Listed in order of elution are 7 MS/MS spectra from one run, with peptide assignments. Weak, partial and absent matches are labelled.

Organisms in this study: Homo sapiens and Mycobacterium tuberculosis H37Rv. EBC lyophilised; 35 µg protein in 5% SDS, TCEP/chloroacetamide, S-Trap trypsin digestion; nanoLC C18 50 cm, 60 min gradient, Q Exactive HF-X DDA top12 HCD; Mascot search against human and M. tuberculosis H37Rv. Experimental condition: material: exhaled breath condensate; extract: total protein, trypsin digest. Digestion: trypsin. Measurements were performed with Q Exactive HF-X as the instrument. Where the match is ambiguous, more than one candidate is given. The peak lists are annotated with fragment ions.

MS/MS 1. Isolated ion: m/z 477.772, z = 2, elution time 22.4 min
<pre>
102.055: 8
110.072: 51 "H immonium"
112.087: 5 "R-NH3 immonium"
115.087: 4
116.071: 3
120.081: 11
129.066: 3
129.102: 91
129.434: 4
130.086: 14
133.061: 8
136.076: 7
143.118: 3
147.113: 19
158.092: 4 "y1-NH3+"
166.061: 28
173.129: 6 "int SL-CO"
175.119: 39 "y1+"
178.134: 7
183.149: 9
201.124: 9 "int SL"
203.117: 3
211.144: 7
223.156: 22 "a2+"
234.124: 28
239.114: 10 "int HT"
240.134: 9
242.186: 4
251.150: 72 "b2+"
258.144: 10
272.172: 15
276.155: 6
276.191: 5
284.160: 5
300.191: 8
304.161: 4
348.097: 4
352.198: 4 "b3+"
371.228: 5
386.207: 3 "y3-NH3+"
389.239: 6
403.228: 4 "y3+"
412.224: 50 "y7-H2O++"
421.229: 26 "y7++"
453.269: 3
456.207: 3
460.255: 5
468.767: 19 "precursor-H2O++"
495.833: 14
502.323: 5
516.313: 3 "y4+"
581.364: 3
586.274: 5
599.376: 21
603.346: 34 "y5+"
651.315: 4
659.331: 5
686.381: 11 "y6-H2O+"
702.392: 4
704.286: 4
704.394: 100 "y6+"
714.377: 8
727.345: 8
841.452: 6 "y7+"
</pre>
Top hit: LHTSLLDR
Certainty: secure, 99%
Monoisotopic mass: 953.5294 Da | Backbone bonds with an ion: 6 of 7 | Measured neutral mass: 953.529 Da

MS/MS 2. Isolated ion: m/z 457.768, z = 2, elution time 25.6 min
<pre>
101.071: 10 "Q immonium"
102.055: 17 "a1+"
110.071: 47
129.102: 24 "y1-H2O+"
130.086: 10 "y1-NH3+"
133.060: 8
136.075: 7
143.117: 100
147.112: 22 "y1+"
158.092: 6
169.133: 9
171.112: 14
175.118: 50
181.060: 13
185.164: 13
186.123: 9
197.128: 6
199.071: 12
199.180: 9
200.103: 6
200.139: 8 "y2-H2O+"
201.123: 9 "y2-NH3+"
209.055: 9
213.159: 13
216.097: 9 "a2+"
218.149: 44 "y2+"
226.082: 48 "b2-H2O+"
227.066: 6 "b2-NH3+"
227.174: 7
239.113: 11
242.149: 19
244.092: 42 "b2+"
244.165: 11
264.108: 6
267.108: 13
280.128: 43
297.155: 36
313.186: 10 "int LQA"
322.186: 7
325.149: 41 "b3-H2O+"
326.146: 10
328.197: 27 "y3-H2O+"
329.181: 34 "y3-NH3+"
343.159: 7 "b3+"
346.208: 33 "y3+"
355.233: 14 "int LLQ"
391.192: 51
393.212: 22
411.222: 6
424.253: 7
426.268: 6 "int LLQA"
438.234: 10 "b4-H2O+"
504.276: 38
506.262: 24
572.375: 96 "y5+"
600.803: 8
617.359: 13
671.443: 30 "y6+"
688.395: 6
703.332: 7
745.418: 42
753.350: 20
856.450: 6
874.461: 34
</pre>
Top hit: ENVLLQAK
Certainty: secure, 99%
Monoisotopic mass: 913.5233 Da | Backbone bonds with an ion: 5 of 7 | Measured neutral mass: 913.521 Da
Probably co-isolated: GLSTHEGALLSER, charge 3, m/z 457.24; its peaks: 171.112 [b2+], 175.118 [y1+], 391.192 [y3+], 504.276 [y4+], 617.359 [y5+], 688.395 [y6+], 745.418 [y7+], 753.350 [b8+], 874.461 [y8+]

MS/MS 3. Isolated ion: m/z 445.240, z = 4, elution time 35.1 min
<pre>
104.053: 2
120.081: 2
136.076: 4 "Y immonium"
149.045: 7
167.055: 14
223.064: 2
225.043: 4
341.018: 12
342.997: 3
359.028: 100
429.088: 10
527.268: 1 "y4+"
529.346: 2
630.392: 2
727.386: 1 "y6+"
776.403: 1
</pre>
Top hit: ELHAVYPLQSITHNR
Certainty: uncertain, 60%
Not ruled out: none of these (uncertain, 40%)
Measured neutral mass: 1776.931 Da

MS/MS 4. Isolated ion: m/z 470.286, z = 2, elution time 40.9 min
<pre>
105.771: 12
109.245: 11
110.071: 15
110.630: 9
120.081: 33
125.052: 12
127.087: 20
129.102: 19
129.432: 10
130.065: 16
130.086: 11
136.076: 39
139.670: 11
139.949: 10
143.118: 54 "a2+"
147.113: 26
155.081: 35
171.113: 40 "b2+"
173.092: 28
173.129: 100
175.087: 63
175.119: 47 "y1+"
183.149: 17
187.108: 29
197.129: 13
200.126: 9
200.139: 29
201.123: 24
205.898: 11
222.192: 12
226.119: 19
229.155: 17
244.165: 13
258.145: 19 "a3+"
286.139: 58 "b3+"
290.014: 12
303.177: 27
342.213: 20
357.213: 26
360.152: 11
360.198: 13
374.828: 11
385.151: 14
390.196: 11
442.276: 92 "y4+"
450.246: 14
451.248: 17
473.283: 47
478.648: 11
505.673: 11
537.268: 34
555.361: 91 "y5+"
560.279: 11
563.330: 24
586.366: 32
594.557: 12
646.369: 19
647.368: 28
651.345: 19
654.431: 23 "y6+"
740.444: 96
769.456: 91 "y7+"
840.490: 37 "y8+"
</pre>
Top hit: VADVLGPLR
Certainty: secure, 99%
Monoisotopic mass: 938.5549 Da | Backbone bonds with an ion: 6 of 8 | Measured neutral mass: 938.557 Da

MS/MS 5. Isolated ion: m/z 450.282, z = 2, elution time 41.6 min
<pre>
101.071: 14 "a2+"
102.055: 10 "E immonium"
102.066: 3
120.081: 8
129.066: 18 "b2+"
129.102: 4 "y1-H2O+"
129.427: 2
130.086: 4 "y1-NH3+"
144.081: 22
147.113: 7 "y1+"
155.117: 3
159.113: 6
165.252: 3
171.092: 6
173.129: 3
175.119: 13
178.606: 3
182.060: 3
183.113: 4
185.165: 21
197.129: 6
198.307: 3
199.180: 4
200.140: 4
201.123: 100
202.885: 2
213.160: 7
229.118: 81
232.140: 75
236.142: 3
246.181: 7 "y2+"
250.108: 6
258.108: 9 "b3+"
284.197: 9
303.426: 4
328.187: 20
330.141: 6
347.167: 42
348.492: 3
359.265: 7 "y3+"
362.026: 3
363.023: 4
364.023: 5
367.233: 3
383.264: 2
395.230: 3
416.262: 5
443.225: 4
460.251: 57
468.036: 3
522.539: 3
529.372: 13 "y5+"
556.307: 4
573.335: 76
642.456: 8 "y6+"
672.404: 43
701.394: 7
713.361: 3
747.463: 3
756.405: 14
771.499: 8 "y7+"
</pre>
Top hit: GAELGILVK
Certainty: probable, 90%
Monoisotopic mass: 898.5488 Da | Backbone bonds with an ion: 6 of 8 | Measured neutral mass: 898.549 Da
Probably co-isolated: DLVIIDGR, charge 2, m/z 450.76; its peaks: 175.119 [y1+], 229.118 [b2+], 232.140 [y2+], 328.187 [b3+], 347.167 [y3+], 460.251 [y4+], 573.335 [y5+], 672.404 [y6+]

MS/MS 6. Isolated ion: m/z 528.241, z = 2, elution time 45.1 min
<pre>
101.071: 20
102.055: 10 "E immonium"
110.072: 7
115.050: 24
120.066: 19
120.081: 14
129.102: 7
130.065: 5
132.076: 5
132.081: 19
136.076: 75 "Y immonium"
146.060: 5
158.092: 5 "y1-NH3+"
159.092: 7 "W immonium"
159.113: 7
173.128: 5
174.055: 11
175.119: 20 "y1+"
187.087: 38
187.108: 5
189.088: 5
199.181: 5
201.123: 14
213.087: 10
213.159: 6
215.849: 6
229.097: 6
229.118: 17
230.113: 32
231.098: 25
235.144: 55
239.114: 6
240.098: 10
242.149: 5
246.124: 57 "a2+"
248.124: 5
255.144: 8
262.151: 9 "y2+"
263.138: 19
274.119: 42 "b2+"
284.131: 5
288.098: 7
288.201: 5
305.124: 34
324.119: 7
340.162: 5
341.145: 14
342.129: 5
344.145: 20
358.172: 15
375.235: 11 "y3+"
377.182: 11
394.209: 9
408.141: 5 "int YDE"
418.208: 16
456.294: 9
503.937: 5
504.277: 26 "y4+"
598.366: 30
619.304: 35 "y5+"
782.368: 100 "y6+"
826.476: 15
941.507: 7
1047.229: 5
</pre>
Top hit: SWYDELSR
Certainty: probable, 90%
Monoisotopic mass: 1054.4720 Da | Backbone bonds with an ion: 6 of 7 | Measured neutral mass: 1054.467 Da
Probably co-isolated: LDDLAAALPR, charge 2, m/z 527.80; its peaks: 229.118 [b2+], 344.145 [b3+], 456.294 [y4+], 598.366 [y6+], 826.476 [y8+], 941.507 [y9+]

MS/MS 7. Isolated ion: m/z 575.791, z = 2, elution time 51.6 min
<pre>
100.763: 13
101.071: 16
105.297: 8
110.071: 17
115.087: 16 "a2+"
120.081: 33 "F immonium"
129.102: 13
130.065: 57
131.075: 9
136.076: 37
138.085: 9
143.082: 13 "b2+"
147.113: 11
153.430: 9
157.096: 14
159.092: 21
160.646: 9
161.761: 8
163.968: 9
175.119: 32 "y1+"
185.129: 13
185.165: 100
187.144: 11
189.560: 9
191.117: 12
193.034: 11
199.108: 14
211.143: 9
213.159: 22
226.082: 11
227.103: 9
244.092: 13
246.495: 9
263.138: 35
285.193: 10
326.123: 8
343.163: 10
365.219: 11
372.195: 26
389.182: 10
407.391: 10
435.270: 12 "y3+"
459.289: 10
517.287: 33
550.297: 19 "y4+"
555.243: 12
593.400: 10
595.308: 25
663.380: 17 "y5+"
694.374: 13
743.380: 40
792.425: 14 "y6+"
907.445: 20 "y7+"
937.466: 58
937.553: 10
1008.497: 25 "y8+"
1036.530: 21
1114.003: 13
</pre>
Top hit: AATDELDFLR
Certainty: secure, 99%
Monoisotopic mass: 1149.5666 Da | Backbone bonds with an ion: 7 of 9 | Measured neutral mass: 1149.567 Da